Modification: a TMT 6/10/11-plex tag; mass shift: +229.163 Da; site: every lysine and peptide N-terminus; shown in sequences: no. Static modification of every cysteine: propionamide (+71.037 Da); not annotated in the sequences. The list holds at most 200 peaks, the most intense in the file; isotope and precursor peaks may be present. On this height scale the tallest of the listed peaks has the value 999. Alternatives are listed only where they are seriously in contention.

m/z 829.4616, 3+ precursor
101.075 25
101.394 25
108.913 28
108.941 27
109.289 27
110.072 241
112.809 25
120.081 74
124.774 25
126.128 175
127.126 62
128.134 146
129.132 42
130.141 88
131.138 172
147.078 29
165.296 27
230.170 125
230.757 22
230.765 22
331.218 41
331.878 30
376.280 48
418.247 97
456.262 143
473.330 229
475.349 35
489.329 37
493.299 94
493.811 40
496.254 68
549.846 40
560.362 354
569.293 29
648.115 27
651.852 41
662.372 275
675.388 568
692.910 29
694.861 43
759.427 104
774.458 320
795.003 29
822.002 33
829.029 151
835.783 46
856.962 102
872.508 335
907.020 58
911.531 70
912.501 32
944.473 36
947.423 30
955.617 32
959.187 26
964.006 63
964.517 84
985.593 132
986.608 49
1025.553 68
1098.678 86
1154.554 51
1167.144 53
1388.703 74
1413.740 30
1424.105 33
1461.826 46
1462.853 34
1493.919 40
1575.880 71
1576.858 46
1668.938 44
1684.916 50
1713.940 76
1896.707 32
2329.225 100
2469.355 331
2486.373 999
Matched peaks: 376.280 (y1 +K) | 473.330 (y2 +P) | 560.362 (y3 +S) | 675.388 (y4 +D) | 774.458 (y5 +V) | 456.262 (y6^2+ +H) | 1025.553 (y7 +N) | 1388.703 (y10 +SFE) | 694.861 (y10^2+) | 331.218 (b1 +T) | 418.247 (b2 +S) | 662.372 (b4 +PF) | 759.427 (b5 +P) | 872.508 (b6 +I) | 985.593 (b7 +L) | 1098.678 (b8 +L) | 1461.826 (b11 +SFE) | 1575.880 (b12 +N) | 856.962 (b13^2+ +H) | 964.006 (b15^2+ +VD) | 569.293 (y8-NH3^2+) | 2486.373 (prec) | 110.072 (Imm-H) | 120.081 (Imm-F) | 230.170 (cleaved tag) | 126.128 (reporter) | 127.126 (reporter) | 128.134 (reporter) | 129.132 (reporter) | 130.141 (reporter) | 131.138 (reporter)
Best candidate: TSPFPILLSFENHVDSPK
Chance of being right: 99%
Elemental formula: C110[13C]8H182N24[15N]2O32
Backbone bonds with an ion: 14 of 17
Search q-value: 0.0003
Neutral mass: 2485.363 Da

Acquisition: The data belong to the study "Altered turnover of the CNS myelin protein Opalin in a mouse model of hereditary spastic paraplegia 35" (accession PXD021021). Sample source (organism): Mus musculus. The sample: material: brain myelin; mixed conditions: wild type and FA2H knockout at 6, 13 and 17 months. Proteins were digested with trypsin. MS/MS acquired on LTQ Orbitrap Velos. The software merged each recognised isotope cluster into one peak at charge 1.